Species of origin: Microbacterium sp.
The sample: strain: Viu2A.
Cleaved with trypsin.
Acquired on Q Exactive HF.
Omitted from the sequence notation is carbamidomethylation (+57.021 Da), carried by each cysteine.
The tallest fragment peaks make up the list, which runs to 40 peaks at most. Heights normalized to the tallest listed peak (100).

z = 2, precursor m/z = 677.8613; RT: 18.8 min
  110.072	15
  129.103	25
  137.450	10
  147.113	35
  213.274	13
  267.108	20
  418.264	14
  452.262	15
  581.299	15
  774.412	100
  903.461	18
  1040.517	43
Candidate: KSVHEPMQTGIK
Match confidence: 0.90
Modified residues: none
Formula: C58H99N17O18S
Precursor error: +0.4 ppm
Intensity explained: 93%
Backbone bonds with an ion: 5 of 11
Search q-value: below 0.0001
Neutral mass: 1353.708 Da
Stretches of unproven order: K1-V3, P6-Q8, T9-I11
Peak identities:
774.412 → y7
1040.517 → y9
147.113 → y1
129.103 → y1-H2O
267.108 → internal-HE
903.461 → y8
581.299 → b5
452.262 → b4
110.072 → immonium H
418.264 → y4